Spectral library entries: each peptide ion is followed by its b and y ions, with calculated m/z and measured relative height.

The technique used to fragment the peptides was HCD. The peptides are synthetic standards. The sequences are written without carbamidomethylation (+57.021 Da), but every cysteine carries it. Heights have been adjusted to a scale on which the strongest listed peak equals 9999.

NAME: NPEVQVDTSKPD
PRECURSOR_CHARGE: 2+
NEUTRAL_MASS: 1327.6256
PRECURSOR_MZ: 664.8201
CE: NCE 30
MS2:
212.103; 4199 b2+
231.098; 9999 y2+
341.146; 4299 b3+
359.193; 1100 y3+
440.214; 2199 b4+
445.217; 200 y8++
446.225; 800 y4+
547.272; 1200 y5+
568.273; 1300 b5+
607.799; 3000 y11++
662.299; 2500 y6+
667.341; 800 b6+
761.368; 2199 y7+
782.368; 400 b7+
883.416; 300 b8+
889.426; 2900 y8+
970.448; 300 b9+
988.495; 2099 y9+
1098.543; 200 b10+
1117.537; 700 y10+

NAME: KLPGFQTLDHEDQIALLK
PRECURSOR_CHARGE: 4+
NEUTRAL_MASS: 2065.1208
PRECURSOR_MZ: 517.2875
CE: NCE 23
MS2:
147.113; 300 y1+
222.663; 100 y4++
242.186; 1100 b2+
260.197; 400 y2+
272.168; 200 b5++
279.205; 200 y5++
336.197; 1300 b6++
339.239; 100 b3+
373.281; 700 y3+
386.721; 600 b7++
396.261; 2600 b4+
432.238; 200 y11+++
443.263; 100 b8++
444.318; 2600 y4+
465.921; 400 y12+++
508.607; 700 y13+++
533.798; 400 y9++
543.329; 1999 b5+
557.402; 700 y5+
591.312; 1999 y10++
602.984; 2099 b16+++
608.988; 2199 y16+++
640.679; 400 b17+++
647.854; 3000 y11++
671.388; 600 b6+
685.461; 200 y6+
691.341; 400 b12++
698.378; 9999 y12++
755.370; 1999 b13++
762.407; 1200 y13++
772.435; 300 b7+
800.488; 200 y7+
811.912; 300 b14++
847.431; 100 b15++
929.530; 200 y8+

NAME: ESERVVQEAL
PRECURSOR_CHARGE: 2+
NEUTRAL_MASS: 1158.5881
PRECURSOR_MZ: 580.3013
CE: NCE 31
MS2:
132.102; 7177 y1+
203.139; 3332 y2+
414.714; 1538 b7++
479.235; 2820 b8++
502.226; 1282 b4+
514.754; 2051 b9++
601.294; 1538 b5+
700.362; 4870 b6+
828.421; 6923 b7+
957.464; 9999 b8+
1028.501; 5385 b9+

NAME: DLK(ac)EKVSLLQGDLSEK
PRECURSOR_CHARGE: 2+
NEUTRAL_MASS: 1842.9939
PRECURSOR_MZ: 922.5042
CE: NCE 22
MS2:
147.113; 1800 y1+
276.155; 700 y2+
363.187; 2400 y3+
399.224; 3300 b3+
476.271; 4399 y4+
528.266; 3601 b4+
648.320; 3701 y6+
658.875; 800 y12++
723.396; 1600 y13++
755.430; 6699 b6+
776.378; 3401 y7+
784.930; 500 b14++
808.449; 5097 y14++
842.462; 1800 b7+
849.451; 500 b15++
864.991; 9999 y15++
889.463; 3999 y8+
955.546; 2300 b8+
1002.547; 1600 y9+
1068.630; 2700 b9+
1089.579; 8100 y10+
1188.647; 4599 y11+
1196.688; 1700 b10+
1316.742; 2300 y12+
1368.737; 4099 b12+
1445.785; 3000 y13+
1481.821; 1700 b13+
1697.896; 700 b15+

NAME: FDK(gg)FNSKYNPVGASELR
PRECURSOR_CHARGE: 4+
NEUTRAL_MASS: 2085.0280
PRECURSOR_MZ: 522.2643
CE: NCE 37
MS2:
175.119; 1100 y1+
263.103; 400 b2+
288.203; 1500 y2+
417.246; 400 y3+
491.243; 100 b7++
504.278; 1200 y4+
505.241; 500 b3+
572.775; 500 b8++
575.315; 600 y5+
629.796; 1500 b9++
632.336; 9999 y6+
652.309; 400 b4+
731.405; 300 y7+
766.352; 300 b5+
853.384; 300 b6+

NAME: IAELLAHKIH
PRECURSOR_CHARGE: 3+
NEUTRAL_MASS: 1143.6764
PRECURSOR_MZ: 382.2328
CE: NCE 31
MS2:
156.077; 9999 y1+
185.128; 2099 b2+
267.661; 1700 y4++
269.161; 2199 y2+
303.180; 1999 y5++
314.171; 4699 b3+
359.722; 3200 y6++
397.256; 2900 y3+
416.264; 3701 y7++
427.255; 800 b4+
480.785; 1899 y8++
516.303; 5497 y9++
534.315; 3701 y4+
605.352; 5497 y5+
718.436; 2900 y6+
831.520; 1300 y7+
876.530; 800 b8+

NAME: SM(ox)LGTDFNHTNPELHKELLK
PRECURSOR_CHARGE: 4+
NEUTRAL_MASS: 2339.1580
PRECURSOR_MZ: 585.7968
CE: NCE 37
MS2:
147.113; 9999 y1+
235.075; 8900 b2+
260.197; 1899 y2+
348.159; 1100 b3+
373.281; 1000 y3+
384.242; 2199 y6++
440.784; 1700 y7++
486.940; 300 y12+++
502.324; 1999 y4+
553.832; 1800 y9++
573.977; 400 y14+++
610.854; 400 y10++
630.419; 3401 y5+
646.002; 500 y16+++
661.377; 700 y11++
665.009; 1000 y17+++
729.907; 1000 y12++
767.477; 2700 y6+
786.928; 800 y13++
860.462; 700 y14++
880.561; 1500 y7+
917.976; 800 y15++
968.500; 1400 y16++
984.449; 300 b17++
997.010; 700 y17++
1106.657; 1700 y9+
1220.700; 600 y10+
1321.747; 600 y11+